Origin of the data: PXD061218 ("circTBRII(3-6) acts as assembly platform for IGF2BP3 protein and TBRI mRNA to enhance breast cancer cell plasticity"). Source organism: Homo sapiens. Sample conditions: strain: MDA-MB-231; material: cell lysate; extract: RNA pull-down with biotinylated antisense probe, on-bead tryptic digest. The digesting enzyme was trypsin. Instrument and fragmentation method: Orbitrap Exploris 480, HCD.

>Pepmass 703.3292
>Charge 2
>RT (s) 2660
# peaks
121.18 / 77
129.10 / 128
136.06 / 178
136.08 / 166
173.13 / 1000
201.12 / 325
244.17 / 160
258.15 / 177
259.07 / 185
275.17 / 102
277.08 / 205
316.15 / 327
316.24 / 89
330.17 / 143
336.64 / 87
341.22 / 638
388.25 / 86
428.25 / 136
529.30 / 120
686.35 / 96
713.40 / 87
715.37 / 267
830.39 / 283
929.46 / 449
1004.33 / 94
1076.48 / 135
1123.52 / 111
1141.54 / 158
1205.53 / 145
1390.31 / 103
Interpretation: TVEM[Oxidation]VDGETSPPK
How sure: 99%
PTMs: oxidation on M4; Formula: C58H96N14O24S; Calculated mass: 1404.6443 Da; Bonds covered: 9 of 12; From protein: DNA topoisomerase 3-alpha (TOP3A, Q13472); Species: Homo sapiens; Precursor neutral mass: 1404.644 Da; Cleavage: one end was not made by the enzyme
Annotation: 129.10 (y1-H2O) | 173.13 (a2) | 201.12 (b2) | 244.17 (y2) | 259.07 (internal EM[Oxidation]-H2O) | 277.08 (internal EM[Oxidation]) | 330.17 (b3) | 341.22 (y3) | 428.25 (y4) | 529.30 (y5) | 715.37 (y7) | 830.39 (y8) | 929.46 (y9) | 1141.54 (y11-CH4SO) | 1205.53 (y11)